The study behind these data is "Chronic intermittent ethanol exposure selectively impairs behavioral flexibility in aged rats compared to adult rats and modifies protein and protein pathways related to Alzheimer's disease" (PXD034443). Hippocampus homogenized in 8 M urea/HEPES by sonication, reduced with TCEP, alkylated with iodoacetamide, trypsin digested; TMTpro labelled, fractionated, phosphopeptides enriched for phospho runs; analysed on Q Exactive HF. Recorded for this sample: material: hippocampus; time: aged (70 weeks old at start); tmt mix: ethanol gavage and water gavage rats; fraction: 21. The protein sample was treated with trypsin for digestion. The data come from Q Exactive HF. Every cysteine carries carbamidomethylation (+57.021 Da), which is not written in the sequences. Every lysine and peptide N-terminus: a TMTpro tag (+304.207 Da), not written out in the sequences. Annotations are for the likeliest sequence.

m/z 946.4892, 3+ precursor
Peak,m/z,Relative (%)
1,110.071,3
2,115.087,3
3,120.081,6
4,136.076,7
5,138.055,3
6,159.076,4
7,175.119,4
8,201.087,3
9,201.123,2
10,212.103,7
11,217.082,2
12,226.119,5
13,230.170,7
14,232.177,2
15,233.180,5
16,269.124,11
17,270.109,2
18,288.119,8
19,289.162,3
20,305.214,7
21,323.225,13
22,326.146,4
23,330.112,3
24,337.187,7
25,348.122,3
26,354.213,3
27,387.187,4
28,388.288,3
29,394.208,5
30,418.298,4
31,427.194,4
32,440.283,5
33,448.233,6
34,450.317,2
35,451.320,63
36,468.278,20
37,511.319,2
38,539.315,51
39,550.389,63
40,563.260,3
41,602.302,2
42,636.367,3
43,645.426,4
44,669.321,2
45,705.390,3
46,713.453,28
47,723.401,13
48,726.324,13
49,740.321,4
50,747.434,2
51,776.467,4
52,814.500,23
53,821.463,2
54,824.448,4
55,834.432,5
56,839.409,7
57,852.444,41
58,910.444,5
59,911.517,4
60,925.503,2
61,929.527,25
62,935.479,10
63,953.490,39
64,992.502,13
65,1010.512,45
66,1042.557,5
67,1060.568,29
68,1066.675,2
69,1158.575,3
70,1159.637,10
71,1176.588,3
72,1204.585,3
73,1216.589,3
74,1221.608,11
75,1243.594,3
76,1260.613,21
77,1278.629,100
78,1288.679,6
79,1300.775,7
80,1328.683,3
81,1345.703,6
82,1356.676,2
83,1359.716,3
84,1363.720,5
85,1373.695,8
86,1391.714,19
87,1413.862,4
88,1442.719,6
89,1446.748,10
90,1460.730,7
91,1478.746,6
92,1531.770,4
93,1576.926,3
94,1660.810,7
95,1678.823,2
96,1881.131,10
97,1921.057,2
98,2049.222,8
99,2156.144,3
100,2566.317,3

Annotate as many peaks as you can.
y1 at 451.32; y2 at 550.39; y3 at 713.45; y4 at 814.50; y5 at 929.53; y6 at 1060.57; y7 at 1159.64; y8 at 1288.68; y9 at 1359.72; y10 at 1446.75; b1 at 468.28; b2 at 539.32; b3 at 636.37; b4 at 723.40; b5 at 852.44; b6 at 953.49; b7 at 1010.51; b9 at 1221.61; b10 at 1278.63; b11 at 1391.71; b12 at 1478.75; b14 at 1678.82; y5-H2O at 911.52; y6-H2O at 1042.56; y20-H2O(2+) at 1176.59; b4-H2O at 705.39; b5-H2O at 834.43; b6-H2O at 935.48; b7-H2O at 992.50; b9-NH3 at 1204.59; b10-H2O at 1260.61; b11-H2O at 1373.70; b12-H2O at 1460.73; b13-H2O at 1531.77; b14-H2O at 1660.81; a1 at 440.28; a2 at 511.32; a5 at 824.45; a11 at 1363.72; internal TG at 159.08; internal AE at 201.09; internal IS at 201.12; internal PN at 212.10; internal SE at 217.08; internal GPN at 269.12; internal ETG-H2O at 270.11; internal ETG at 288.12; internal GPNG at 326.15; internal MDT-H2O at 330.11; internal MDT at 348.12; internal SAEV at 387.19; immonium Y at 136.08; tag ion at 305.21

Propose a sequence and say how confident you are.
YAPSETGPNGISAEVMDTYVK
Conf.: 99%
Other candidates: none

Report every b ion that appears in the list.
b1, b2, b3, b4, b5, b6, b7, b9, b10, b11, b12 and b14.

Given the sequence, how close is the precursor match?
Taking 946.4889 as the calculated m/z, the error equals +0.3 ppm.